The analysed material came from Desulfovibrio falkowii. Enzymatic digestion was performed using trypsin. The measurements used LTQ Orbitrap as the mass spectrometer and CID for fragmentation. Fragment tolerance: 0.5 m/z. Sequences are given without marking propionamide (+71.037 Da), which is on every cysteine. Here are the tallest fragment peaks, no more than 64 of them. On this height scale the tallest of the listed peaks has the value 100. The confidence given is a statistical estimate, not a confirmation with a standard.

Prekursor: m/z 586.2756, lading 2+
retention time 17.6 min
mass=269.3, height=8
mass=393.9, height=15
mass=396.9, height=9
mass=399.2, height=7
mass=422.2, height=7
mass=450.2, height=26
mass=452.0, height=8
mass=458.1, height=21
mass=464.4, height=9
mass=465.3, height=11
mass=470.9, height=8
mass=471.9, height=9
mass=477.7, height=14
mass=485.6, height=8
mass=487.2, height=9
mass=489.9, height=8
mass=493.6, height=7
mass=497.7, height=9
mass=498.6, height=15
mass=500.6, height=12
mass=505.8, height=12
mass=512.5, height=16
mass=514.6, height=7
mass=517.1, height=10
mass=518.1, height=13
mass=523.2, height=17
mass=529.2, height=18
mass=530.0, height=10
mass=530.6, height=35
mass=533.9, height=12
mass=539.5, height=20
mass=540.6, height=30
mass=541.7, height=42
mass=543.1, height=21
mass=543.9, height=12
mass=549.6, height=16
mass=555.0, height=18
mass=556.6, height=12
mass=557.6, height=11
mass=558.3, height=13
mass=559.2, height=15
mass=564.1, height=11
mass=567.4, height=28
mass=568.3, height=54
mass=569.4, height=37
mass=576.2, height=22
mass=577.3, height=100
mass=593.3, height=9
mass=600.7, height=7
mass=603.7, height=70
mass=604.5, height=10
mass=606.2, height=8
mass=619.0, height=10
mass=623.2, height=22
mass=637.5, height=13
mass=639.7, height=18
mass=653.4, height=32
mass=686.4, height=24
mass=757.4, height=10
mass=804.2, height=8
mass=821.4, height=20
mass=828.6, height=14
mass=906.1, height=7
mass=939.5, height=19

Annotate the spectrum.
{"450.2": "y3", "464.4": "y8^2+", "577.3": "precursor-18^2+", "623.2": "b6", "686.4": "y5", "757.4": "y6", "828.6": "y7"}

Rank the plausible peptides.
EDVAAHVCTR - 99%

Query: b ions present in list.
b6.

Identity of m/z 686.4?
m/z 686.4 is labelled y5, which refers to the last 5 residues (HVCTR), charge 1+.

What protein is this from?
Aspartyl/glutamyl-tRNA(Asn/Gln) amidotransferase subunit C (gatC, A0ABQ0E4C4), residues 68 to 77.

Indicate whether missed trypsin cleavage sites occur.
No, none.